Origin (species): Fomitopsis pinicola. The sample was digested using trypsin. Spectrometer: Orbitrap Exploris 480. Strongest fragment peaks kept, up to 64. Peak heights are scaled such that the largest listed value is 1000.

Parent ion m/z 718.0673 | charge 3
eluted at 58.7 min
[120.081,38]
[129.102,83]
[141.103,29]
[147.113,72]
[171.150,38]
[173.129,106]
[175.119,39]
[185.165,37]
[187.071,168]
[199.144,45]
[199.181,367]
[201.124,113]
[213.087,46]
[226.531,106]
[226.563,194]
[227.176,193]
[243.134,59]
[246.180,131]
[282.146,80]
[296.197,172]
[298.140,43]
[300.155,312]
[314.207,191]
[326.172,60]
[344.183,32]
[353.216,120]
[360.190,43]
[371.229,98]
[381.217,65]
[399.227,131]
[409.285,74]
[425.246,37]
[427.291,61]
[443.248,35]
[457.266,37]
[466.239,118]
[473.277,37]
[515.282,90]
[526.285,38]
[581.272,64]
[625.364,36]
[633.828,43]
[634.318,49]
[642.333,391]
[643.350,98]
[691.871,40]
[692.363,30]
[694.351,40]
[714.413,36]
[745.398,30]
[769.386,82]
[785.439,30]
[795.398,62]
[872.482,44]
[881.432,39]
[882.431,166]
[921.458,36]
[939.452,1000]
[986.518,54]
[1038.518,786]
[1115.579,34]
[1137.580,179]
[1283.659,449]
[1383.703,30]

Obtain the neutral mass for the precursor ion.
That works out to 2151.180 Da: (m/z − 1.00728) × 3.

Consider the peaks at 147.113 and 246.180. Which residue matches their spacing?
The spacing comes out at 99.067. That corresponds to valine (V), residue mass 99.068.

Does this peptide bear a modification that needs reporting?
None.

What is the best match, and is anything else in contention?
IISLIETVPAENSAAKPGDVK 99%

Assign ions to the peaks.
129.102 is y1-H2O+ | 147.113 is y1+ | 199.181 is a2+ | 227.176 is b2+ | 246.180 is y2+ | 296.197 is b3-H2O+ | 298.140 is internal PAE | 314.207 is b3+ | 344.183 is y3-NH3+ | 409.285 is b4-H2O+ | 427.291 is b4+ | 443.248 is internal SLIE | 457.266 is internal LIET | 515.282 is y5+ | 625.364 is y6-H2O+ | 642.333 is y13++ | 691.871 is y14++ | 714.413 is y7+ | 872.482 is y9+ | 986.518 is y10+ | 1115.579 is y11+ | 1283.659 is y13+

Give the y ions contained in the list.
y1, y2, y5, y7, y9, y10, y11, y13 and y14.

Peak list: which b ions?
b2, b3 and b4.

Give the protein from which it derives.
(2E,6E)-farnesyl diphosphate synthase (FOMPIDRAFT_1015216, S8FWU0, Fomitopsis schrenkii), residues 328 to 348.

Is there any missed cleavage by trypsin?
None present.